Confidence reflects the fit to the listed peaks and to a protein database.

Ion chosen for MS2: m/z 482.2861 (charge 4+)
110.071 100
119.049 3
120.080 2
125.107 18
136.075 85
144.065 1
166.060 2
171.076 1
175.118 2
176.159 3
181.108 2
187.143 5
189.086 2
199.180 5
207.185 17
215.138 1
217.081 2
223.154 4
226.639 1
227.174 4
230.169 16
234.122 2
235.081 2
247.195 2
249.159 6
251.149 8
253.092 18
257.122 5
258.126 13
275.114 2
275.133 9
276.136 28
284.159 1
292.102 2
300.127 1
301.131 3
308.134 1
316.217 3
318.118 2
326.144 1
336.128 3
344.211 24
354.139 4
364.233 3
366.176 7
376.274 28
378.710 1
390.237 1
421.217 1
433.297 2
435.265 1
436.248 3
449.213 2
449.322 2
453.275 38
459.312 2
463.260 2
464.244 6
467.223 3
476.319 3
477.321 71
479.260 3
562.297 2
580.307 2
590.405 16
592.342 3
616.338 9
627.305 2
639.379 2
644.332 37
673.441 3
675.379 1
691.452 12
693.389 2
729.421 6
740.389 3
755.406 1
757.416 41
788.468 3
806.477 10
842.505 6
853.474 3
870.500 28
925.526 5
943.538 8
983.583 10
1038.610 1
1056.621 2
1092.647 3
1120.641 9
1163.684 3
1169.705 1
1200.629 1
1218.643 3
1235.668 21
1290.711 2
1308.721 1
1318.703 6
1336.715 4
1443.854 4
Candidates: {"[TMT6plex]-NHYLILHDTITK[TMT6plex]": 0.99}
Calculated mass: 1925.1140 Da | Mass error: +0.7 ppm | Intensity explained: 81% | Cleavages seen: 10 of 11 | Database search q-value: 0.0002 | Protein: Proteasome activator complex subunit 3 (NEMVEDRAFT_v1g180943, A7RQX5) | Position in protein: 201-212 | Measured neutral mass: 1925.115 Da | Order not shown by the fragments: H2-Y3
What each peak is:
imm. H: 110.071
imm. Y: 136.075
y2+: 477.321
b4+: 757.416
a2+: 453.275
b3+: 644.332
b5+: 870.500
y1+: 376.274
b1+: 344.211
b8+: 1235.668
HD internal: 253.092
intact tag: 230.169
y3+: 590.405
y4+: 691.452
b6+: 983.583
y5+: 806.477
b7+: 1120.641
a3+: 616.338
LH internal: 251.149
y6+: 943.538
LHD internal: 366.176
b9-H2O+: 1318.703
a5+: 842.505
b2-NH3+: 464.244
a4+: 729.421
y6-H2O+: 925.526
TI-CO internal: 187.143
LI-CO internal: 199.180
b9+: 1336.715
HDT internal: 354.139
LH-CO internal: 223.154
LI internal: 227.174
ILH internal: 364.233
a7+: 1092.647
b4-NH3+: 740.389
y5-H2O+: 788.468
b5-NH3+: 853.474
a1+: 316.217
HDT-H2O internal: 336.128
ILHD internal: 479.260
b8-NH3+: 1218.643
y4-H2O+: 673.441
LHDT internal: 467.223
b3-NH3+: 627.305
DT internal: 217.081
DT-CO internal: 189.086
y7+: 1056.621
b2-H2O+: 463.260
y2-H2O+: 459.312
y7-H2O+: 1038.610
a9+: 1308.721
y8+: 1169.705
YLI internal: 390.237
TI internal: 215.138

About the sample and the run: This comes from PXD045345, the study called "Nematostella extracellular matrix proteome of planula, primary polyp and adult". Sample from Nematostella vectensis. Conditions of this sample: material: decellularized mesoglea (extracellular matrix). The enzyme used for digestion was trypsin. Acquisition instrument: Q Exactive.